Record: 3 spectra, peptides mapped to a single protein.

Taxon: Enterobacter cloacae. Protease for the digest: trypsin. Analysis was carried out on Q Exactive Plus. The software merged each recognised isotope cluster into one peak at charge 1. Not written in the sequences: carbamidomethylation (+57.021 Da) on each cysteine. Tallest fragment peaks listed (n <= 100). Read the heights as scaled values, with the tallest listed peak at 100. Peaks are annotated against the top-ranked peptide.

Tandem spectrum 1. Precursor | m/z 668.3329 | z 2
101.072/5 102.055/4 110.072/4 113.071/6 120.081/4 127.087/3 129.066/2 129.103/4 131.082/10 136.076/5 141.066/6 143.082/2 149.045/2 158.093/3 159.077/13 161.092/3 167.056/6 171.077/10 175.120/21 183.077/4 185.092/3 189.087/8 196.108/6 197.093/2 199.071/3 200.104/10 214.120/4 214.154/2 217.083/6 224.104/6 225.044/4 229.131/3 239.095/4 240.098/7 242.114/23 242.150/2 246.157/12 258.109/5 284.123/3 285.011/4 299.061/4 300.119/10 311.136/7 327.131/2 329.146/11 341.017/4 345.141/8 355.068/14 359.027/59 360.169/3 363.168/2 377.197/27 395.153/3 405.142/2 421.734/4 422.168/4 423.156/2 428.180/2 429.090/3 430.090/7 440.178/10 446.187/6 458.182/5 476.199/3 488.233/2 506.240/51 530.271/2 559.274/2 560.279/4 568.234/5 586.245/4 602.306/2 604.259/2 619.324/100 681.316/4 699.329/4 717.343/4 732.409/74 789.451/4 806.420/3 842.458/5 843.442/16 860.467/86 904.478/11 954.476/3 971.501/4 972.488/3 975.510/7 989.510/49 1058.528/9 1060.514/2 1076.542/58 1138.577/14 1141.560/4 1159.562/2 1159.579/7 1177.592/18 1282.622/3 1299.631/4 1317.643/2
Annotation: 175.12 = y1, 246.16 = y2, 377.20 = y3, 506.24 = y4, 619.32 = y5, 732.41 = y6, 860.47 = y7, 989.51 = y8, 1076.54 = y9, 1177.59 = y10, 159.08 = b2, 476.20 = b5, 604.26 = b6, 717.34 = b7, 158.09 = y1-17, 229.13 = y2-17, 360.17 = y3-17, 488.23 = y4-18, 842.46 = y7-18, 843.44 = y7-17, 421.73 = y7-18^2, 971.50 = y8-18, 972.49 = y8-17, 1058.53 = y9-18, 1159.58 = y10-18, 141.07 = b2-18, 242.11 = b3-18, 329.15 = b4-18, 586.25 = b6-18, 699.33 = b7-18, 131.08 = a2, 161.09 = int. TS-28, 171.08 = int. TS-18, 189.09 = int. TS, 199.07 = int. SE-18, 214.15 = int. QI-28, 217.08 = int. SE, 240.10 = int. EQ-18, 242.15 = int. QI, 258.11 = int. EQ, 327.13 = int. SEQ-18, 345.14 = int. SEQ, 446.19 = int. TSEQ, 101.07 = imm(Q), 102.06 = imm(E)
Top hit: GTTSEQIIEMAR [secure, 99%]

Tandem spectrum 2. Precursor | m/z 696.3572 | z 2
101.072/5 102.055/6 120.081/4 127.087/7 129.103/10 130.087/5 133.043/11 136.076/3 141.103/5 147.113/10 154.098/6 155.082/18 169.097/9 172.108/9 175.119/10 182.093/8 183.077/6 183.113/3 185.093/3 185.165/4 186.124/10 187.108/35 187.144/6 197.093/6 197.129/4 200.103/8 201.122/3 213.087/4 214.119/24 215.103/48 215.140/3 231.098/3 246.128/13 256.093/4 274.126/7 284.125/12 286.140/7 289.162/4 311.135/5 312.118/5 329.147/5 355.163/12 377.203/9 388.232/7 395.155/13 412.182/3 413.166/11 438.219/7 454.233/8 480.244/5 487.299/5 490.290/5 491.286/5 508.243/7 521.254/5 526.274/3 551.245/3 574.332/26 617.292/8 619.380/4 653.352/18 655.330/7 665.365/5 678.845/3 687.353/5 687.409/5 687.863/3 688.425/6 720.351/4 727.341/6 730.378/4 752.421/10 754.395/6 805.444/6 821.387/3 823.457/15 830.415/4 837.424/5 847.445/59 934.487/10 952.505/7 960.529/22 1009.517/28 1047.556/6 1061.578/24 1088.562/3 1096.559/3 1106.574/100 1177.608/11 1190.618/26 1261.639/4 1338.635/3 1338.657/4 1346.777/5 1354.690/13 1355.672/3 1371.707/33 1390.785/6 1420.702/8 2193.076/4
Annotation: 147.11 = y1, 377.20 = y3, 490.29 = y4, 653.35 = y5, 752.42 = y6, 823.46 = y7, 952.51 = y8, 1009.52 = y9, 1106.57 = y10, 1177.61 = y11, 215.10 = b2, 286.14 = b3, 129.10 = y1-18, 130.09 = y1-17, 805.44 = y7-18, 934.49 = y8-18, 1088.56 = y10-18, 197.09 = b2-18, 551.25 = b6-18, 187.11 = a2, 687.35 = parent-18^2, 284.13 = int. PGE, 355.16 = int. APGE, 454.23 = int. PGEAV, 617.29 = int. PGEAVY, 102.06 = imm(E), 136.08 = imm(Y)
Top hit: DVAPGEAVYITEK [secure, 99%]

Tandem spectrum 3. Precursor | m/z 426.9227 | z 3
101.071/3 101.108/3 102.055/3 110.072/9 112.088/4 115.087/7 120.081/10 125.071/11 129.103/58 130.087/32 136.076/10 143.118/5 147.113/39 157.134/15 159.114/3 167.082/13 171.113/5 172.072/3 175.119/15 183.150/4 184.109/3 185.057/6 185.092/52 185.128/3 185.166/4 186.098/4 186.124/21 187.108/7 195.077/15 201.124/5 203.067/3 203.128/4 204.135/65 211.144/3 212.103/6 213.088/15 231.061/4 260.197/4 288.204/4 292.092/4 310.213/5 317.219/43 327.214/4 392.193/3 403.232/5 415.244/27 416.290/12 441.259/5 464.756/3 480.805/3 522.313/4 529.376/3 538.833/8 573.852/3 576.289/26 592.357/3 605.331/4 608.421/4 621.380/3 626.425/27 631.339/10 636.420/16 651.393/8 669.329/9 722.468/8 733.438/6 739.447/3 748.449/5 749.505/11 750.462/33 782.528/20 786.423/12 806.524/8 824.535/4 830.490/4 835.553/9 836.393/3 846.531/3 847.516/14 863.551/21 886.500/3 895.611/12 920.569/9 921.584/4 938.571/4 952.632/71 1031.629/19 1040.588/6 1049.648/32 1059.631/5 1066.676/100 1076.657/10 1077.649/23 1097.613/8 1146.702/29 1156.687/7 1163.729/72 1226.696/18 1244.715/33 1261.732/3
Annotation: 147.11 = y1, 204.14 = y2, 317.22 = y3, 159.11 = y3^2, 416.29 = y4, 529.38 = y5, 626.43 = y6, 782.53 = y7, 895.61 = y8, 952.63 = y9, 1066.68 = y10, 1163.73 = y11, 213.09 = b2, 129.10 = y1-18, 130.09 = y1-17, 186.12 = y2-18, 187.11 = y2-17, 1049.65 = y10-17, 1146.70 = y11-17, 573.85 = y11-17^2, 195.08 = b2-18, 185.09 = a2, 143.12 = int. GI-28, 171.11 = int. GI, 172.07 = int. NG, 183.15 = int. PL-28, 184.11 = int. PN-28, 211.14 = int. PL, 212.10 = int. PN, 310.21 = int. PLV, 327.21 = int. GIR, 441.26 = int. NGIR, 101.11 = imm(K), 112.09 = imm(R-17), 186.10 = a2 iso1
Top hit: DPNGIRPLVLGK [secure, 99%]

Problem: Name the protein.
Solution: Amidophosphoribosyltransferase (purF, A0A2T4XWX2).

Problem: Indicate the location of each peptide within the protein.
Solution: DPNGIRPLVLGK (184-195), DVAPGEAVYITEK (224-236), GTTSEQIIEMAR (373-384).

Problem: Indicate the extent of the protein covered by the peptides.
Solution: 37 of 505 residues (7%).